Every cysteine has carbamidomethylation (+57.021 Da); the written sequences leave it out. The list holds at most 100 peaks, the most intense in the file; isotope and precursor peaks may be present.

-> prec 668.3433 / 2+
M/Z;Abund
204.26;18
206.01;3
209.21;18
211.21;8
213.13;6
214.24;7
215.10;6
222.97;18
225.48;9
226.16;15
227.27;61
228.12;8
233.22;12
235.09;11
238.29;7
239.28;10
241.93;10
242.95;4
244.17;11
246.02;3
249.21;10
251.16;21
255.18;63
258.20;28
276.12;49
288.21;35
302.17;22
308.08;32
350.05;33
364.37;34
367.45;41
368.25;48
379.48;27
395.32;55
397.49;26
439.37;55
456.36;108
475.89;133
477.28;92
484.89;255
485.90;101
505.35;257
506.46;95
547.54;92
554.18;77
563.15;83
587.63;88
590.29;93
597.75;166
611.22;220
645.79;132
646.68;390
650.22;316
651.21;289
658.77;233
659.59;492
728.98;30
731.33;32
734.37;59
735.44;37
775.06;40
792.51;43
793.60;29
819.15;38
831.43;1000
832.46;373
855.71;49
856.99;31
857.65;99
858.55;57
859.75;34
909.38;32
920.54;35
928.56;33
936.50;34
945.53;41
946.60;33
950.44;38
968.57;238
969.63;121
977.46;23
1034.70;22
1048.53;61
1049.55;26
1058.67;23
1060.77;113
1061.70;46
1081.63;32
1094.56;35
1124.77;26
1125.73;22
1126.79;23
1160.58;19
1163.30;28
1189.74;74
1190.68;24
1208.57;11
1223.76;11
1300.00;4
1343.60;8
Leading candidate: [Delta:H(2)C(2)]-DLLHPSLEEEK - 0.80; alternatively anything else - 0.20
Peak annotations: 831.43 (y7), 659.59 (precursor-18^2), 832.46 (y7+i), 505.35 (b4), 484.89 (y8^2), 968.57 (y8), 597.75 (y10^2), 475.89 (y8-18^2), 969.63 (y8+i), 1060.77 (b9), 506.46 (b4+i), 477.28 (a4), 1189.74 (b10), 255.18 (b2), 227.27 (a2), 734.37 (y6), 276.12 (y2), 368.25 (b3), 1061.70 (b9+i), 950.44 (y8-18), 735.44 (y6+i), 1081.63 (y9), 258.20 (y2-18), 1190.68 (b10+i)

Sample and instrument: The sample was obtained from Homo sapiens. Experimental condition: strain: MCF-7; material: cells; extract: immunoprecipitate, in-gel trypsin digest. Enzyme used for proteolysis: trypsin. Fragment tolerance: 0.5 m/z.